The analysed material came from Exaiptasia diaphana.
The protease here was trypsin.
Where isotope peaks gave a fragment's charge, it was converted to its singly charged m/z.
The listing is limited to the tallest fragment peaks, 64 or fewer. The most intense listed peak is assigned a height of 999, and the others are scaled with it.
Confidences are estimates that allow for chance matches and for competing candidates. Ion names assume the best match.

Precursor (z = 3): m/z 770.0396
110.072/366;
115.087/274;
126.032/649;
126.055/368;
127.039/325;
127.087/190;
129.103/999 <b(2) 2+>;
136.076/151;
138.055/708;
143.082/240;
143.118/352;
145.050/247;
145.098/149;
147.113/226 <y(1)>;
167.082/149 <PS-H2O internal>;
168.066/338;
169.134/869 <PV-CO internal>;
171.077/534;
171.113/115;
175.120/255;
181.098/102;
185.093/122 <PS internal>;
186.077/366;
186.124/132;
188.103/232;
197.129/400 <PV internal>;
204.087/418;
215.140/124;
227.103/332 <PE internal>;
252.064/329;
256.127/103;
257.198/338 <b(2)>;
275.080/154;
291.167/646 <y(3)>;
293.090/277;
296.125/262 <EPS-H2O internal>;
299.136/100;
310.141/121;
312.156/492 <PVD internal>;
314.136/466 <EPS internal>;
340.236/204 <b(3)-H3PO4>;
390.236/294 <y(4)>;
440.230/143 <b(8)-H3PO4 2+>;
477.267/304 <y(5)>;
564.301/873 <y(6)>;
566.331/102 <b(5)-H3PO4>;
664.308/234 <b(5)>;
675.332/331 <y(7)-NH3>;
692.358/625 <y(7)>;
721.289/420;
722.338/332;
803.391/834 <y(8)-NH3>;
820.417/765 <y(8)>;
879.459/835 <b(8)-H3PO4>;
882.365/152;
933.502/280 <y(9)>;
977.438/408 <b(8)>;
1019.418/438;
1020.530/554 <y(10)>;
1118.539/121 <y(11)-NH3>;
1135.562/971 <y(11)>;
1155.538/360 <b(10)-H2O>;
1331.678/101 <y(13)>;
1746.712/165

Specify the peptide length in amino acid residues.
It has 21 residues.

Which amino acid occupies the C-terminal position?
K (lysine).

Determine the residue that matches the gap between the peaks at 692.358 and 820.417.
Subtraction gives 128.059, which matches the residue mass of glutamine (Q) (128.059).

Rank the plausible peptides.
KKT(ph)PEPSEPVDSLQQSSVGSK
ID confidence: 99%

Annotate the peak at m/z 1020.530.
What appears at m/z 1020.530 is y(10), namely the last 10 residues (SLQQSSVGSK), charge 1+.

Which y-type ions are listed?
y1, y3, y4, y5, y6, y7, y8, y9, y10, y11 and y13.